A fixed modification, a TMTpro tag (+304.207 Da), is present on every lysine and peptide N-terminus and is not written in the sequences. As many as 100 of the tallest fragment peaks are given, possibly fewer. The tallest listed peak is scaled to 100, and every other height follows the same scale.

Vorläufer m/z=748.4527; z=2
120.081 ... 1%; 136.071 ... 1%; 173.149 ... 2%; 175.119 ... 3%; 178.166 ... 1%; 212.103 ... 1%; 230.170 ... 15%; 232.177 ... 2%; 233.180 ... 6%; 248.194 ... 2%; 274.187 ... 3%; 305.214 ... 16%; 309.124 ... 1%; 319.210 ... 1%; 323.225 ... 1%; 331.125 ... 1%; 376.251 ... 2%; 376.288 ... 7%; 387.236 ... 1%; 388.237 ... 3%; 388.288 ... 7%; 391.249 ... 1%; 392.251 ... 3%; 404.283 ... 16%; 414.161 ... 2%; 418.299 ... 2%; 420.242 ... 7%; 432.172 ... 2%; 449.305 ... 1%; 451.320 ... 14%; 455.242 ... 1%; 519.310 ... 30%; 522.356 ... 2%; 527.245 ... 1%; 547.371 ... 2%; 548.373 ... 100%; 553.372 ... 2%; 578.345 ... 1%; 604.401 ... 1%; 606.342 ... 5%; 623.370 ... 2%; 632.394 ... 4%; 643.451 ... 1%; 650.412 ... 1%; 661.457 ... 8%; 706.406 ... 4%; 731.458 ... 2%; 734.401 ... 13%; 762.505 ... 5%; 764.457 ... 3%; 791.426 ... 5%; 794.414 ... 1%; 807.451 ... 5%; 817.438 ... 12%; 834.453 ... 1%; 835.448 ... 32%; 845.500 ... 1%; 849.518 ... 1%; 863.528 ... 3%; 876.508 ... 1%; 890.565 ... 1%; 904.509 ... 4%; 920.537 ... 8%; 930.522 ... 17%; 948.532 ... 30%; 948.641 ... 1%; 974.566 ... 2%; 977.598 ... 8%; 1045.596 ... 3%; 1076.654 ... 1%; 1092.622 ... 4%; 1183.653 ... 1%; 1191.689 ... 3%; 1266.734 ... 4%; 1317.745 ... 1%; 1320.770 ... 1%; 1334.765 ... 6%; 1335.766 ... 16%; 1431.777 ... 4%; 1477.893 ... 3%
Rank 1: VDSQTIPK (99%)
Mods: only the fixed ones | Molecular formula: C54[13C]14H116N12[15N]4O20 | Monoisotopic mass: 1494.8903 Da | Error: +0.4 ppm | Explained intensity: 68% | Bond coverage: 7 of 7 | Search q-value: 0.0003 | Precursor neutral mass: 1494.891 Da
Marked peaks: 451.32 is y1, 548.37 is y2, 661.46 is y3, 762.51 is y4, 890.57 is y5, 977.60 is y6, 1092.62 is y7, 404.28 is b1, 519.31 is b2, 606.34 is b3, 734.40 is b4, 835.45 is b5, 948.53 is b6, 643.45 is y3-18, 817.44 is b5-18, 930.52 is b6-18, 376.29 is a1, 578.35 is a3, 706.41 is a4, 807.45 is a5, 920.54 is a6, 331.13 is int(DSQ), 432.17 is int(DSQT), 305.21 is intact tag

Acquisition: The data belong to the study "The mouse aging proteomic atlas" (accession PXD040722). The biological material was derived from Mus musculus. Sample conditions: strain: C57BL/6J; genotype: wild type; mixed in run: ages 6, 15, 24 and 30 months. Protease: trypsin. The instrument was Orbitrap Fusion Lumos.